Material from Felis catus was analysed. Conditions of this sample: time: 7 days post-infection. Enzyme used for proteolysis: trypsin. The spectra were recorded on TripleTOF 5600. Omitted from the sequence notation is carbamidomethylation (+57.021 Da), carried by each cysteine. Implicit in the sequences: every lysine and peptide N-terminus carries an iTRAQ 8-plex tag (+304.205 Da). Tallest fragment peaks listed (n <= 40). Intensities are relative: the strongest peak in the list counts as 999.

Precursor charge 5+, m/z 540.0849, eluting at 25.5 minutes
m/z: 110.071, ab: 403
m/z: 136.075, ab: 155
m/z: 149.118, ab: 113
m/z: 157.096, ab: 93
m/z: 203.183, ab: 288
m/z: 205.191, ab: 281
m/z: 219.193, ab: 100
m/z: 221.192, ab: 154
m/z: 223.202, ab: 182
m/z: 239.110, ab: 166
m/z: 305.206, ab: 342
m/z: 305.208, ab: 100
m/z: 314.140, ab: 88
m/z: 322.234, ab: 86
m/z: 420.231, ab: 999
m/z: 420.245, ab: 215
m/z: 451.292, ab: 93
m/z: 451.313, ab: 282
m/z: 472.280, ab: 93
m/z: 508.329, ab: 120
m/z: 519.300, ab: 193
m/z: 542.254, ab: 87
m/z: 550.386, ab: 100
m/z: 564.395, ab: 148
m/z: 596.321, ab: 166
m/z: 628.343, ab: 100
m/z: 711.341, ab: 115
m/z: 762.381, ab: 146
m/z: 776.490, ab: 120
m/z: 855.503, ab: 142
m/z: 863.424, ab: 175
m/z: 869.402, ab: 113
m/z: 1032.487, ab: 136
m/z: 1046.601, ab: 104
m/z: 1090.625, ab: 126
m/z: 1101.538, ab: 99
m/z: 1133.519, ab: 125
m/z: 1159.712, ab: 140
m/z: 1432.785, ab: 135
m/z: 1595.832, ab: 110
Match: DVQDTHTYSADLNRPDIK [very strong, 99%]
Mods: only the fixed ones
Monoisotopic mass: 2695.4027 Da
Backbone bonds with an ion: 11 of 17
Peak identities: 420.231 b1, 110.071 Imm-H, 451.313 y1, 519.300 b2, 863.424 b5, 136.075 Imm-Y, 564.395 y2, 762.381 b4, 1159.712 y7, 1432.785 y10, 776.490 y4, 1595.832 y11, 1046.601 y6, 305.208 whole tag, 1101.538 b7